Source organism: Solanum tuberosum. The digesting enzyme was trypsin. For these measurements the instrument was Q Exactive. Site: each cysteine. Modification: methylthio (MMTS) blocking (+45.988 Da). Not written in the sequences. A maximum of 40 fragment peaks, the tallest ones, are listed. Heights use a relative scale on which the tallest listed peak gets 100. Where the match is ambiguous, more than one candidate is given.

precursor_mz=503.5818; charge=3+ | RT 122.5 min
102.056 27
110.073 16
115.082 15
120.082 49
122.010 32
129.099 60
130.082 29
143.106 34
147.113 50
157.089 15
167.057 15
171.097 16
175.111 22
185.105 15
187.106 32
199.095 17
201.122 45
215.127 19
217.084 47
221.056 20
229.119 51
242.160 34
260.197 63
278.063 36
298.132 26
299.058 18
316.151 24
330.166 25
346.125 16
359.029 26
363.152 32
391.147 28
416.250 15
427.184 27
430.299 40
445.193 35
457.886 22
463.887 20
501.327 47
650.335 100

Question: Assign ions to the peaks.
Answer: 147.11: y1 +K | 260.20: y2 +L | 430.30: y4 +GI | 650.34: y6 +CA | 229.12: b2 +VE | 316.15: b3 +S | 445.19: b4 +E | 427.18: b4-H2O | 201.12: a2 | 278.06: int. CAG | 330.17: int. SEL | 346.13: int. ESE | 391.15: int. CAGI | 102.06: E immonium

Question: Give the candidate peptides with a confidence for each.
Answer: VESELSDVCAGILK
Reliability: 99%
Lower-ranked matches: none in contention

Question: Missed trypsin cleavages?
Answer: The peptide contains none.

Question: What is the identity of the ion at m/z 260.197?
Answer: That peak, m/z 260.197, is y2: the last 2 residues (LK), charge 1+.